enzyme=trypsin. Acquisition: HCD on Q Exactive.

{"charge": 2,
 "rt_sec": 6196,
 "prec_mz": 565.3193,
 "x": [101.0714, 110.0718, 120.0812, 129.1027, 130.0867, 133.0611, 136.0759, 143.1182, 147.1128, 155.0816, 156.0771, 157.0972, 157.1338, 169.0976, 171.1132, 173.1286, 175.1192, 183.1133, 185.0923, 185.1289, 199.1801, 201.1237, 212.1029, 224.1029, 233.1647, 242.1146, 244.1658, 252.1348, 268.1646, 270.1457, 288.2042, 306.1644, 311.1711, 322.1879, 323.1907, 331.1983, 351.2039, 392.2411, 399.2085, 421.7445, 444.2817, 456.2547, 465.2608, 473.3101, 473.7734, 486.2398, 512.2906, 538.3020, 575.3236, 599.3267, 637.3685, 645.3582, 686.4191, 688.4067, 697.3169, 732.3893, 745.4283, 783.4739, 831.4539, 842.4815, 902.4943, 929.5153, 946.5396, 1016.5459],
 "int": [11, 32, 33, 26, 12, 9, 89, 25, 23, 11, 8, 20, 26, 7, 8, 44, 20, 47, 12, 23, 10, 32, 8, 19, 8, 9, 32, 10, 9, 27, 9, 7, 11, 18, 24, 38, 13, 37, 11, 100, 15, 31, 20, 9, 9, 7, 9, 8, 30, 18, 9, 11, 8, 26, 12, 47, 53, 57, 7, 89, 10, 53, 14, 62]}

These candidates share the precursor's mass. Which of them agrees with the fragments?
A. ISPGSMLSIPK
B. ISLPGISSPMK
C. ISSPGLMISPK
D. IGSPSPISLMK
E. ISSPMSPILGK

C = ISSPGLMISPK. Matches among the b and y ions: 8 for A, 5 for B, 13 for C, 4 for D and 8 for E.

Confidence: confident
Assignments: y1-18 129.1027, y1-17 130.0867, internal-GL-28 143.1182, y1 147.1128, internal-PG 155.0816, internal-SP-28 157.0972, internal-GL 171.1132, a2 173.1286, b2-18 183.1133, internal-SP 185.0923, b2 201.1237, internal-SPG-18 224.1029, internal-SPG 242.1146, y2 244.1658, internal-PGL 268.1646, b3-18 270.1457, y3 331.1983, internal-PGLM 399.2085, y8(2+) 421.7445, y4 444.2817, y9-18(2+) 456.2547, y9(2+) 465.2608, internal-PGLMI 512.2906, y5 575.3236, internal-PGLMIS 599.3267, y6 688.4067, y7 745.4283, y8 842.4815, y9 929.5153, y10 1016.5459